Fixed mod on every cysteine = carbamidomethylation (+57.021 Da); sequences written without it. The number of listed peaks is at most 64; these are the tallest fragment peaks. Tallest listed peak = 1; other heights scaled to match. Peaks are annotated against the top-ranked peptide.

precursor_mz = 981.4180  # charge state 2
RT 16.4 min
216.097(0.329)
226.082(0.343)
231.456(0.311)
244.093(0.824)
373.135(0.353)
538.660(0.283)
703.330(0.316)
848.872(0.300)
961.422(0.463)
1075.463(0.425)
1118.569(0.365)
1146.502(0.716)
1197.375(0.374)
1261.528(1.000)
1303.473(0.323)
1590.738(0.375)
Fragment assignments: 1261.528 y11; 244.093 b2; 1146.502 y10; 961.422 y8; 1075.463 y9; 373.135 b3; 226.082 b2-H2O; 216.097 a2; 703.330 y6
Candidate sequences:
* NEETNLDANEEQNNEAK - 90%
Mods: none
Chemical formula: C76H120N24O37
Calculated monoisotopic mass: 1960.8246 Da
Precursor mass error: -1.6 ppm
Matched intensity: 67%
Backbone bonds with an ion: 7 of 16
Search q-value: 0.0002
Order taken from the database: N1-E2, T4-L6, Q12-K17

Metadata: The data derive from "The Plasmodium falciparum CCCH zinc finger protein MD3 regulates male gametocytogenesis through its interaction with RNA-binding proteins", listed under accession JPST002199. BioID proximity labelling in gametocytes, streptavidin enrichment of biotinylated proteins, then LC-MS/MS proteomics. Sample conditions: organism: Plasmodium falciparum. Proteolysis was carried out with trypsin. Fragmented by HCD.